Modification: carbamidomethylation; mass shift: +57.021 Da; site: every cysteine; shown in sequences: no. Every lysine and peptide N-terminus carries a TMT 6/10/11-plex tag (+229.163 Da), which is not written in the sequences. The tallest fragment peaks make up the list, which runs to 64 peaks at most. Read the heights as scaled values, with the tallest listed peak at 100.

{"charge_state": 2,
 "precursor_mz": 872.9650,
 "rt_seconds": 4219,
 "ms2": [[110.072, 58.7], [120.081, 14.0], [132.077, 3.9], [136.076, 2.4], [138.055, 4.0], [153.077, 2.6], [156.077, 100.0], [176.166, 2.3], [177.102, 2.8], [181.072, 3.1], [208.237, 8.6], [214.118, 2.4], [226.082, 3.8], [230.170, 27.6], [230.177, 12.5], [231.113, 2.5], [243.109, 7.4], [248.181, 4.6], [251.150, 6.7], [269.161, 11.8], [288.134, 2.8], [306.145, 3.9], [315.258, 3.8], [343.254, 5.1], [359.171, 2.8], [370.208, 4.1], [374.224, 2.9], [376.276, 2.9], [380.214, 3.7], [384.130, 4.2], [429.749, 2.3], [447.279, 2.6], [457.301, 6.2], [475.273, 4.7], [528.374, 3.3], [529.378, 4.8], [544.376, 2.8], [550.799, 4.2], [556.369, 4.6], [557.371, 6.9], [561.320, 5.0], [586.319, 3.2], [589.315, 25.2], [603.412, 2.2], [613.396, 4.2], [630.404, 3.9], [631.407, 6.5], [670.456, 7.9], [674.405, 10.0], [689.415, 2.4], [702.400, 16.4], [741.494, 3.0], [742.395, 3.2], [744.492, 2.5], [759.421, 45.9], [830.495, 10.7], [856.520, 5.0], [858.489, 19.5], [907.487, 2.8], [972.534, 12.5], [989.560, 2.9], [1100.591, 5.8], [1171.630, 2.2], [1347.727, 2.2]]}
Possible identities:
- GSTNLGVNQAGFTLH [99%]
Monoisotopic mass: 1743.9107 Da
Bond coverage: 12 of 14
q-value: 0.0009
Source protein: Alpha-adducin (ADD1, P35611)
Position in protein: 210-224
Protein's organism: Homo sapiens
Measured neutral mass: 1743.915 Da
Specificity: one end was not made by the enzyme
Fragment matches:
- immonium H, 110.072
- immonium F, 120.081
- y1, 156.077
- internal VN, 214.118
- intact tag, 230.170
- internal NQ, 243.109
- y2-H2O, 251.150
- y2, 269.161
- internal GFT-H2O, 288.134
- internal GFT, 306.145
- y3, 370.208
- b2, 374.224
- a3, 447.279
- b3, 475.273
- a4, 561.320
- b4, 589.315
- a5, 674.405
- b5, 702.400
- b6-NH3, 742.395
- b6, 759.421
- a7, 830.495
- b7, 858.489
- b8, 972.534
- b9, 1100.591
- b10, 1171.630

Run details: Derived from Homo sapiens. Sample details: run type: fraction series; material: cells; fraction: 5. The digest was prepared with trypsin. The mass spectrometer used was Q Exactive HF, with HCD as the fragmentation method.